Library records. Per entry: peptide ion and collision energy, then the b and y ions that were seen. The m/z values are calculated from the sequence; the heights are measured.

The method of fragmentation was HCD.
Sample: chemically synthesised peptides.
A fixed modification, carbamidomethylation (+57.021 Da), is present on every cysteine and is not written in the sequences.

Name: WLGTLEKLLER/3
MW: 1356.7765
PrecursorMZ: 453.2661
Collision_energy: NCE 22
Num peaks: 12
175.119 10 y(1)
265.668 10 y(4) 2+
300.171 100 b(2)
304.162 20 y(2)
329.716 20 y(5) 2+
394.237 10 y(6) 2+
417.246 40 y(3)
450.779 30 y(7) 2+
501.303 50 y(8) 2+
529.814 999 y(9) 2+
586.356 440 y(10) 2+
658.425 10 y(5)

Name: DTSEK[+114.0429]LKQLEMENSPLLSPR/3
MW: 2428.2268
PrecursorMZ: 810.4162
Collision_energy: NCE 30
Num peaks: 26
175.119 130 y(1)
217.082 270 b(2)
272.172 180 y(2)
341.716 210 y(6) 2+
359.204 340 y(3)
472.288 210 y(4)
522.770 50 b(8) 2+
572.295 70 y(10) 2+
585.372 60 y(5)
643.833 70 b(10) 2+
682.425 999 y(6)
769.457 310 y(7)
773.875 90 b(12) 2+
788.378 120 b(6)
821.435 70 y(14) 2+
874.412 110 b(14) 2+
883.500 430 y(8)
916.473 70 b(7)
999.046 100 y(16) 2+
1012.542 330 y(9)
1044.532 100 b(8)
1107.083 90 y(18) 2+
1143.583 270 y(10)
1157.616 100 b(9)
1272.625 100 y(11)
1286.659 110 b(10)

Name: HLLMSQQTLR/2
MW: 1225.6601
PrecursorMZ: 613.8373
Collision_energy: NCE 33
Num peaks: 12
175.119 90 y(1)
251.150 639 b(2)
288.203 60 y(2)
364.234 90 b(3)
389.251 20 y(3)
495.275 20 b(4)
517.309 10 y(4)
645.368 40 y(5)
732.400 140 y(6)
863.440 340 y(7)
976.524 999 y(8)
1089.609 310 y(9)

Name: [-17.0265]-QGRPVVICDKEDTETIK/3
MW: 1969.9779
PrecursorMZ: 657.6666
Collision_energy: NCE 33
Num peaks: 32
147.113 529 y(1)
260.197 180 y(2)
261.145 20 b(5) 2+
310.679 10 b(6) 2+
325.162 210 b(3)
361.245 170 y(3)
482.253 100 y(8) 2+
490.287 30 y(4)
521.283 450 b(5)
539.767 40 y(9) 2+
591.335 160 y(5)
619.782 130 y(10) 2+
620.352 999 b(6)
633.319 180 b(11) 2+
676.324 70 y(11) 2+
690.832 230 b(12) 2+
725.858 50 y(12) 2+
733.436 699 b(7)
741.356 70 b(13) 2+
805.878 110 b(14) 2+
823.919 30 y(14) 2+
835.404 360 y(7)
856.401 70 b(15) 2+
893.466 190 b(8)
963.499 100 y(8)
1008.493 390 b(9)
1078.526 110 y(9)
1136.588 50 b(10)
1238.557 130 y(10)
1265.631 30 b(11)
1351.641 20 y(11)
1380.658 20 b(12)

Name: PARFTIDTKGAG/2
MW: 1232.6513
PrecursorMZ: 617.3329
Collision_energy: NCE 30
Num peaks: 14
325.198 48 b(3)
332.193 143 y(4)
401.216 95 b(7) 2+
433.241 380 y(5)
451.740 95 b(8) 2+
515.788 380 b(9) 2+
544.298 571 b(10) 2+
548.267 48 y(6)
573.314 95 b(5)
579.817 714 b(11) 2+
686.398 190 b(6)
801.425 999 b(7)
902.473 523 b(8)
1030.568 95 b(9)

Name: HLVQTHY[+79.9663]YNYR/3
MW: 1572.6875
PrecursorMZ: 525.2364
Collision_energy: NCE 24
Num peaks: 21
175.119 50 y(1)
251.150 330 b(2)
338.182 30 y(2)
350.219 20 b(3)
358.696 150 b(6) 2+
452.225 10 y(3)
478.277 30 b(4)
480.210 170 b(7) 2+
498.192 140 y(6) 2+
548.716 120 y(7) 2+
561.742 20 b(8) 2+
579.325 60 b(5)
612.745 50 y(8) 2+
615.289 140 y(4)
618.763 80 b(9) 2+
662.280 999 y(9) 2+
700.295 40 b(10) 2+
718.822 719 y(10) 2+
858.318 230 y(5)
995.377 50 y(6)
1096.425 30 y(7)

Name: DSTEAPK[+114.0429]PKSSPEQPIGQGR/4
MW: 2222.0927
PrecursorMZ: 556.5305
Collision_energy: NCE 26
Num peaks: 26
175.119 10 y(1)
203.066 60 b(2)
232.140 30 y(2)
304.114 20 b(3)
314.182 539 y(6) 2+
360.199 20 y(3)
378.212 10 y(7) 2+
417.220 539 y(4)
422.196 20 b(7) 2+
433.157 90 b(4)
447.221 30 b(12) 3+
490.235 40 b(13) 3+
504.194 130 b(5)
530.305 170 y(5)
532.922 40 b(14) 3+
573.976 90 y(15) 3+
597.655 30 y(16) 3+
621.802 30 b(11) 2+
627.357 999 y(6)
642.339 10 y(12) 2+
674.352 40 y(18) 3+
690.865 20 y(13) 2+
734.849 210 b(13) 2+
798.879 200 b(14) 2+
843.384 20 b(7)
996.487 10 b(18) 2+

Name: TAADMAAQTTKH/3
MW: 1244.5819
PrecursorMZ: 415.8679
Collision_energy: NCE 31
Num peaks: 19
156.077 999 y(1)
173.092 230 b(2)
244.129 10 b(3)
284.172 60 y(2)
343.185 30 y(6) 2+
359.156 30 b(4)
378.704 70 y(7) 2+
385.219 50 y(3)
444.224 80 y(8) 2+
486.267 120 y(4)
490.197 10 b(5)
501.737 70 y(9) 2+
537.256 80 y(10) 2+
572.774 20 y(11) 2+
614.326 60 y(5)
685.363 170 y(6)
756.400 140 y(7)
887.440 40 y(8)
1002.467 20 y(9)

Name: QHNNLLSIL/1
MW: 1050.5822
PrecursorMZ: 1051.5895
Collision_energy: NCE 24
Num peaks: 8
266.125 40 b(2)
380.168 60 b(3)
607.295 270 b(5)
720.379 589 b(6)
786.472 60 y(7)
807.411 280 b(7)
920.495 999 b(8)
923.531 60 y(8)

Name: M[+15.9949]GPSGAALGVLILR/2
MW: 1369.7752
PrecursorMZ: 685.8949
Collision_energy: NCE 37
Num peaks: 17
175.119 340 y(1)
205.064 210 b(2)
288.203 160 y(2)
302.117 80 b(3)
401.287 140 y(3)
514.371 190 y(4)
517.208 50 b(6)
583.866 100 y(12) 2+
613.440 70 y(5)
670.461 999 y(6)
783.545 609 y(7)
854.582 959 y(8)
925.619 440 y(9)
982.641 999 y(10)
1069.673 569 y(11)
1166.726 310 y(12)
1223.747 220 y(13)